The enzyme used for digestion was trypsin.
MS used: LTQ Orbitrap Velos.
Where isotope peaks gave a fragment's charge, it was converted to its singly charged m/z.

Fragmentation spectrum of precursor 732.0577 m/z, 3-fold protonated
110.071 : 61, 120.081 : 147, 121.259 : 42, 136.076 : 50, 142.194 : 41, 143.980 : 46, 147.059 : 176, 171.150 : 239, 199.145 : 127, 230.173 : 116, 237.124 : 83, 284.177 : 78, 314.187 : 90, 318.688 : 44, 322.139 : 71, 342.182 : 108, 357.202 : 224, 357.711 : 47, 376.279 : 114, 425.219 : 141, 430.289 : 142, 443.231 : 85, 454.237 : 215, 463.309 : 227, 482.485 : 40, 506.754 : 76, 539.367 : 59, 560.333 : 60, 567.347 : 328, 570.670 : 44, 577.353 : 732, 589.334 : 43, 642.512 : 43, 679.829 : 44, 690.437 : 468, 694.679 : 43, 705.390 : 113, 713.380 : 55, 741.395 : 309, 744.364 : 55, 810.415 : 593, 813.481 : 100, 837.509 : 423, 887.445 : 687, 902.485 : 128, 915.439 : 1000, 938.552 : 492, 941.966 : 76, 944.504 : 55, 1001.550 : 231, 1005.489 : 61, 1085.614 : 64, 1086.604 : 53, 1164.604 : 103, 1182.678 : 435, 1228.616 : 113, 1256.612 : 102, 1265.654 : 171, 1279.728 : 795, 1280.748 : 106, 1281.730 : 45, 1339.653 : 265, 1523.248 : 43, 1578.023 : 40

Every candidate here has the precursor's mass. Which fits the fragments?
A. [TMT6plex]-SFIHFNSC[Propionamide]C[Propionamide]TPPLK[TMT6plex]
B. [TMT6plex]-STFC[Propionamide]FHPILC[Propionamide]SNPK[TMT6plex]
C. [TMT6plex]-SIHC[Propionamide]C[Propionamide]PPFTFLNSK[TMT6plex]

[TMT6plex]-SIHC[Propionamide]C[Propionamide]PPFTFLNSK[TMT6plex], candidate C. Matched ions (b and y): 3 for A, 1 for B and 16 for C.

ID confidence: firm
Peak labels: 110.071 (H immonium) | 120.081 (F immonium) | 230.173 (cleaved tag) | 284.177 (b3++) | 342.182 (internal-PPF) | 376.279 (y1+) | 430.289 (b2+) | 443.231 (internal-PPFT) | 463.309 (y2+) | 506.754 (b6++) | 560.333 (y3-NH3+) | 567.347 (b3+) | 577.353 (y3+) | 690.437 (y4+) | 741.395 (b4+) | 837.509 (y5+) | 887.445 (a5+) | 915.439 (b5+) | 938.552 (y6+) | 1085.614 (y7+) | 1182.678 (y8+) | 1228.616 (a8+) | 1256.612 (b8+) | 1279.728 (y9+) | 1339.653 (b9-H2O+)